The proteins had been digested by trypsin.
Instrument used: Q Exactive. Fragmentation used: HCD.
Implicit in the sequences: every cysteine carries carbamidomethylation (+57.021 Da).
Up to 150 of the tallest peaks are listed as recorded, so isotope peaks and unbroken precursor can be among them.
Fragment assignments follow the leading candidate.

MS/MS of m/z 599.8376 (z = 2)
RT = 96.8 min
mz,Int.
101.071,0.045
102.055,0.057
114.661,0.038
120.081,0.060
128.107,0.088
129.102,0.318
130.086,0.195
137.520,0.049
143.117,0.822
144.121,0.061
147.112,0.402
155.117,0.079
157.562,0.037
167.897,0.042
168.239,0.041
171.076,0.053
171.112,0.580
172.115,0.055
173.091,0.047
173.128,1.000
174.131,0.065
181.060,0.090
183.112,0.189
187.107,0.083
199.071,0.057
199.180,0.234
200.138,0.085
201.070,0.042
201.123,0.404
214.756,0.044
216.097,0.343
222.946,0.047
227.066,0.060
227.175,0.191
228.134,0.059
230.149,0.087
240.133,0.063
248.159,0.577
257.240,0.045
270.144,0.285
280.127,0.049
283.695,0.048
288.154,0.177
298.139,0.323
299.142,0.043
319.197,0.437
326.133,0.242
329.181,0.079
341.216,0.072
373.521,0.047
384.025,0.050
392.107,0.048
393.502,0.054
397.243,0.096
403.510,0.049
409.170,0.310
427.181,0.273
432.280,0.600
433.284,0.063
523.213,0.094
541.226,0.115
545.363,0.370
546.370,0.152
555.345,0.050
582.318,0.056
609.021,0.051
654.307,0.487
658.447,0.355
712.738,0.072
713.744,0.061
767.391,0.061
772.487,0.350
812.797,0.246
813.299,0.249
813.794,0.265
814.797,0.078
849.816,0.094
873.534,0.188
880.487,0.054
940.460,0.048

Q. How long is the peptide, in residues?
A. 11 residues in total.

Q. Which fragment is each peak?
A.
ion	m/z
y(1) +K	147.112
y(2) +T	248.159
y(3) +A	319.197
y(4) +L	432.280
y(5) +I	545.363
y(6) +L	658.447
y(7) +N	772.487
y(8) +T	873.534
b(2) +[-17.0265]-QD	227.066
b(3) +V	326.133
b(4) +T	427.181
b(5) +N	541.226
b(6) +L	654.307
b(7) +I	767.391
y(1)-H2O	129.102
y(1)-NH3	130.086
y(2)-H2O	230.149
b(4)-H2O	409.170
b(5)-H2O	523.213
a(2)	199.071
a(3)	298.139
int AT	173.091
int VT-CO	173.128
int VT-H2O	183.112
int LI-CO	199.180
int NL-CO	200.138
int VT	201.123
int TN	216.097
int LI	227.175
int NL	228.134
int TNL	329.181
int NLI	341.216
immonium Q	101.071
int VT-CO 13C	174.131
a(3) 13C	299.142
y(4) 13C	433.284
y(5) 13C	546.370

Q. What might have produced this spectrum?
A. [-17.0265]-QDVTNLILATK, 99%